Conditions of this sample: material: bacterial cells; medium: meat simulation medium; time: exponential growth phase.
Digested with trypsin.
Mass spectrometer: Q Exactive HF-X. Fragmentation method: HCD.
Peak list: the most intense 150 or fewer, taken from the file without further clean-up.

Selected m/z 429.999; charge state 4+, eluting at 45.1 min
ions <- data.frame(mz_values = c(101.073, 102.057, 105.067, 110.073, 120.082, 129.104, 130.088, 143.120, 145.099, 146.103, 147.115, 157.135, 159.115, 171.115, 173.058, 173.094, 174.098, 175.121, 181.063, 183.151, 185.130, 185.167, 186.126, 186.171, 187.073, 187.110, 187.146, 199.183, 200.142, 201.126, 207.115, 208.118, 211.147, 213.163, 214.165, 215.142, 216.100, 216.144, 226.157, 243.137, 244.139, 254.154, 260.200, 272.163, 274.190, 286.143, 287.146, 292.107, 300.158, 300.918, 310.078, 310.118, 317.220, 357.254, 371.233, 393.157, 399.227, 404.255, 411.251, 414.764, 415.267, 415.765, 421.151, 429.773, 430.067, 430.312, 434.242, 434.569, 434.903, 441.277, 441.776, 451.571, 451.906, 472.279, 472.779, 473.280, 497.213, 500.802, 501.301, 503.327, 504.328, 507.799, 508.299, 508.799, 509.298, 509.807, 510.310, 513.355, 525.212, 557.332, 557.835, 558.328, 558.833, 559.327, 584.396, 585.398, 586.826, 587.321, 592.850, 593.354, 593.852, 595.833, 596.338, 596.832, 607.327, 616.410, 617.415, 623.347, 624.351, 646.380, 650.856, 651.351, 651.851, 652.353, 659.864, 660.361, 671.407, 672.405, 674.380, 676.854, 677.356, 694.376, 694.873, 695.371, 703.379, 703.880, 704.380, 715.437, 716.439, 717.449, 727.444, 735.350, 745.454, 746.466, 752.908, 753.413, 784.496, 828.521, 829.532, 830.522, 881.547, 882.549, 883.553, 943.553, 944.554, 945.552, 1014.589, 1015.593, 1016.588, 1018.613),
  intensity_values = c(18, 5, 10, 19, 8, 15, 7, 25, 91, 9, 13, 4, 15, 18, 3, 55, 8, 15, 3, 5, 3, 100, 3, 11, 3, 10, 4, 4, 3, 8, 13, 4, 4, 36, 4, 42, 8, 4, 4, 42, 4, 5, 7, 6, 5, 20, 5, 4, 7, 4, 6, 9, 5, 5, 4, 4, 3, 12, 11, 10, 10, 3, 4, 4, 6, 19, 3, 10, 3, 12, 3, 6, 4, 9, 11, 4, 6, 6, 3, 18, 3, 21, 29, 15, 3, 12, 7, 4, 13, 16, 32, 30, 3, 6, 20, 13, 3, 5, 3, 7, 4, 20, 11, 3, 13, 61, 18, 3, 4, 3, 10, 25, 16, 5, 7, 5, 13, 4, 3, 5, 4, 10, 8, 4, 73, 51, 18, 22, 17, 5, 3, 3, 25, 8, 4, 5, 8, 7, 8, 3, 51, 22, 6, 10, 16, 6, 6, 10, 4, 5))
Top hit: VLVSQGDHPLLFHVR
Estimated probability: 0.99
Also possible: none in contention
Modifications: none
Calculated mass: 1715.9471 Da
Matched intensity: 35%
Bonds covered: 11 of 14
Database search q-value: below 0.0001
Measured neutral mass: 1715.967 Da
Order not shown by the fragments: V1-L2, G6-D7, L11-F12
Explained peaks: y1 at 175.121, y2 at 274.190, y3 at 411.251, y5 at 671.407, y6 at 784.496, y7 at 881.547, y7++ at 441.277, y8 at 1018.613, y10++ at 595.833, y11++ at 659.864, y12++ at 703.379, y13++ at 752.908, b2 at 213.163, y10-H2O++ at 586.826, y10-NH3++ at 587.321, y11-H2O++ at 650.856, y11-NH3++ at 651.351, y12-H2O++ at 694.376, a2 at 185.167, internal GDH at 310.118, Q immonium at 101.073, H immonium at 110.073, F immonium at 120.082, a2 isotope at 186.171, b2 isotope at 214.165, y7++ isotope at 441.776, y10++ isotope at 596.338, y11-NH3++ isotope at 651.851, y11-NH3++ 2nd isotope at 652.353, y11++ isotope at 660.361, y5 isotope at 672.405, y12-H2O++ isotope at 694.873, y12-H2O++ 2nd isotope at 695.371, y12++ isotope at 703.880, y12++ 2nd isotope at 704.380, y13++ isotope at 753.413, y7 isotope at 882.549, y7 2nd isotope at 883.553